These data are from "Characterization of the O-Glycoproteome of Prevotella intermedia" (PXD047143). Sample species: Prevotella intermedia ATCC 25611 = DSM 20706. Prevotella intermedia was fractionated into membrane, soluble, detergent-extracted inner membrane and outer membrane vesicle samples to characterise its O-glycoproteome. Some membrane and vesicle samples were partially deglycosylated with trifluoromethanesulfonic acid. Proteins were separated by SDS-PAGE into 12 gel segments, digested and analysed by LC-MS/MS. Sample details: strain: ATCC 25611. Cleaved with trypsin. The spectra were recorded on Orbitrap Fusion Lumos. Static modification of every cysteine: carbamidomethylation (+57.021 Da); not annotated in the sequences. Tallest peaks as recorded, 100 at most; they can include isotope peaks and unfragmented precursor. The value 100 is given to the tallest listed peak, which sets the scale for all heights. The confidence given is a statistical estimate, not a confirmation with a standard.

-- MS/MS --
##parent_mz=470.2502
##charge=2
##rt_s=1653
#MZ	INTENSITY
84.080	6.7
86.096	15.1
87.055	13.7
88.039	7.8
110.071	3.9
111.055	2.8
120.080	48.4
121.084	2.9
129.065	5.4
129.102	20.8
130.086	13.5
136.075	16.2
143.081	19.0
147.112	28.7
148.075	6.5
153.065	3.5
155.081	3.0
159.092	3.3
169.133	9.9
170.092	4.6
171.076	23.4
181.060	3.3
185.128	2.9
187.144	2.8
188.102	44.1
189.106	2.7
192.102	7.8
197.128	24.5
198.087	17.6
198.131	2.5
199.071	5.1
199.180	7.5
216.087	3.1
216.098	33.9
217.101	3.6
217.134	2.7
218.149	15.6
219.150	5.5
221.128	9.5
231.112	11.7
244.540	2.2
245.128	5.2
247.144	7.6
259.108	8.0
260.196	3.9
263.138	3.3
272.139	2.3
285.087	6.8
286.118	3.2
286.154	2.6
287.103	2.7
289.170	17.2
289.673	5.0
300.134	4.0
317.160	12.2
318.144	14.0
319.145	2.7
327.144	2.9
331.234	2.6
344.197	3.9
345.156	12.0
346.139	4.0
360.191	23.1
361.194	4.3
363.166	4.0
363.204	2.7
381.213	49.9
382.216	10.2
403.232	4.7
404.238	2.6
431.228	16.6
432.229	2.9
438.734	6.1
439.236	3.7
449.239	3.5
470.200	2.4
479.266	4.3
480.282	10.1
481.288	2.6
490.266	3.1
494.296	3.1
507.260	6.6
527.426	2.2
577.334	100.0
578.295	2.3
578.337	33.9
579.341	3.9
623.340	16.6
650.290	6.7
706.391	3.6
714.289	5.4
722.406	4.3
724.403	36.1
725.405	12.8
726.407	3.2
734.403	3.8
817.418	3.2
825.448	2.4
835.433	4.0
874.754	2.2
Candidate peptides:
- NTFPVYAK (near certain, 99%)
Mods: none
Molecular formula: C45H66N10O12
Calculated monoisotopic mass: 938.4862 Da
Precursor mass error: -0.3 ppm
Share of listed intensity explained: 68%
Bond coverage: 7 of 7
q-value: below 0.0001
Measured neutral mass: 938.486 Da
Interpreted peaks: 84.080 -> imm. K-NH3; 87.055 -> a(1)+; 120.080 -> imm. F; 121.084 -> imm. F 13C; 129.102 -> y(1)-H2O+; 130.086 -> y(1)-NH3+; 136.075 -> imm. Y; 147.112 -> y(1)+; 169.133 -> internal PV-CO; 188.102 -> a(2)+; 189.106 -> a(2)+ 13C; 197.128 -> internal PV; 198.087 -> b(2)-H2O+; 198.131 -> internal PV 13C; 199.071 -> b(2)-NH3+; 216.098 -> b(2)+; 217.101 -> b(2)+ 13C; 217.134 -> internal FP-CO; 218.149 -> y(2)+; 245.128 -> internal FP; 263.138 -> internal VY; 289.170 -> y(5)++; 289.673 -> y(5)++ 13C; 344.197 -> internal FPV; 345.156 -> b(3)-H2O+; 346.139 -> b(3)-NH3+; 360.191 -> internal PVY; 361.194 -> internal PVY 13C; 363.166 -> b(3)+; 363.204 -> y(3)-H2O+; 381.213 -> y(3)+; 382.216 -> y(3)+ 13C; 431.228 -> internal PVYA; 432.229 -> internal PVYA 13C; 480.282 -> y(4)+; 481.288 -> y(4)+ 13C; 507.260 -> internal FPVY; 577.334 -> y(5)+; 578.337 -> y(5)+ 13C; 579.341 -> y(5)+ 13C2; 724.403 -> y(6)+; 725.405 -> y(6)+ 13C; 726.407 -> y(6)+ 13C2; 825.448 -> y(7)+